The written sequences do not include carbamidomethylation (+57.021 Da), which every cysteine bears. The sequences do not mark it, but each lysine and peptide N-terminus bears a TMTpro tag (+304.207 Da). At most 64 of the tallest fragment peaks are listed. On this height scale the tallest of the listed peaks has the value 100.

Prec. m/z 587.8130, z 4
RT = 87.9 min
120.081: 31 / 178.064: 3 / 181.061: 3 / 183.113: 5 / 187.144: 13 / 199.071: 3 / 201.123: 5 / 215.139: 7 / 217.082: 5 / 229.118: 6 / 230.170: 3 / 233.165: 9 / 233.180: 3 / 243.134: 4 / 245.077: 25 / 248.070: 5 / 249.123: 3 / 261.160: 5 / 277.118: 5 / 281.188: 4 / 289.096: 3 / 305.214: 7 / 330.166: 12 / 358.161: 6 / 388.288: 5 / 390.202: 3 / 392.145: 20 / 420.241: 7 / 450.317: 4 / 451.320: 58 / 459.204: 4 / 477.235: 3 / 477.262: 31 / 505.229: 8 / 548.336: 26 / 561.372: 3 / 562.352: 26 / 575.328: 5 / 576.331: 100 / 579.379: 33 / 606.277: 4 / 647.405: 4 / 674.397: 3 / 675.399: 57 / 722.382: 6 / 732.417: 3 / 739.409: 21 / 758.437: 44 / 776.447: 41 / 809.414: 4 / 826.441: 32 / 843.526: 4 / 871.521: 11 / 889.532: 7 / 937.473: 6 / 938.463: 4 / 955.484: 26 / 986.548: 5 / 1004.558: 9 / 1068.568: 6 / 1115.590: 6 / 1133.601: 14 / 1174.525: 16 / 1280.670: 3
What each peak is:
ion	m/z
immonium F	120.08
int. VT-H2O	183.11
int. TI-CO	187.14
int. ES-H2O	199.07
int. VT	201.12
int. TI	215.14
int. ES	217.08
int. ID	229.12
int. FI-CO	233.17
int. IE	243.13
int. DE	245.08
int. SC	248.07
int. EF-CO	249.12
int. FI	261.16
int. EF	277.12
int. CQ	289.10
tag ion	305.21
int. TID	330.17
int. IDE	358.16
int. EFI	390.20
int. DEF	392.15
b1	420.24
y1	451.32
int. FIES	477.24
b2	477.26
int. IDEF	505.23
a3	548.34
y2-H2O	561.37
y2-NH3	562.35
b3	576.33
y2	579.38
a4	647.41
b4	675.40
y3-NH3	722.38
y3	739.41
b5-H2O	758.44
b5	776.45
y4-NH3	809.41
y4	826.44
b6-H2O	871.52
b6	889.53
y5-H2O	937.47
y5-NH3	938.46
y5	955.48
b7-H2O	986.55
b7	1004.56
y6	1068.57
b8-H2O	1115.59
b8	1133.60
b9	1280.67
Proposed sequence: DGVVTIDEFIESCQK (prob. 0.99)
Modifications: only the fixed ones
Formula: C90[13C]14H168N20[15N]4O34S
Calculated mass: 2347.2227 Da
Error: +0.1 ppm
Backbone bonds with an ion: 14 of 14
Organism: Rattus norvegicus

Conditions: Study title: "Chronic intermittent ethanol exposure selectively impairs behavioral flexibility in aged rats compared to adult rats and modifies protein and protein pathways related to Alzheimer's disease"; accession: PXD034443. The sample originates from Rattus norvegicus. Sample conditions: material: hippocampus; time: aged (70 weeks old at start); tmt mix: ethanol gavage and water gavage rats; fraction: 20. Digestion of the proteins employed trypsin. The instrument in this experiment was Q Exactive HF.